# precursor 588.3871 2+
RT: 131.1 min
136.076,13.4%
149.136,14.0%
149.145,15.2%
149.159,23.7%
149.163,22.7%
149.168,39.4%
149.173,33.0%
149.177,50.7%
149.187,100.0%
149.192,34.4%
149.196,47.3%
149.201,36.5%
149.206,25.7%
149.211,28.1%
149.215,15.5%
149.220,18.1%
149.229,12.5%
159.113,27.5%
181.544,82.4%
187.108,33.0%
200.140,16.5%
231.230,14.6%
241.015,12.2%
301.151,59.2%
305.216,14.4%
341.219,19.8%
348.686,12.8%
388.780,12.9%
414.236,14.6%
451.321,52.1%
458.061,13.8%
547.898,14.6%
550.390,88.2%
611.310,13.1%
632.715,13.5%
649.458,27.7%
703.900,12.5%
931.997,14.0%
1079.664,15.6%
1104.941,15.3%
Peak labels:
451.321	y1
550.390	y2
649.458	y3
187.108	b2
301.151	b3
414.236	b4
159.113	a2
341.219	internal NLL
305.216	tag ion
Candidate: SVNLLVVK[+304.2071] [99%]
Mods: a TMTpro tag on K8; Formula: C48[13C]7H99N11[15N]2O14; Precursor mass error: -1.1 ppm; Matched intensity: 30%; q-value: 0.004; Observed mass: 1174.760 Da

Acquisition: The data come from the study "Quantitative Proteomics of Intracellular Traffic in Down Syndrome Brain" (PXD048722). Sample: Mus musculus. Conditions of this sample: strain: Ts65Dn x B6C3F1 offspring; material: cerebral cortex synaptic fraction; extract: Triton-insoluble synaptic fraction. The enzyme used for digestion was trypsin. Mass spectrometer: Orbitrap Fusion.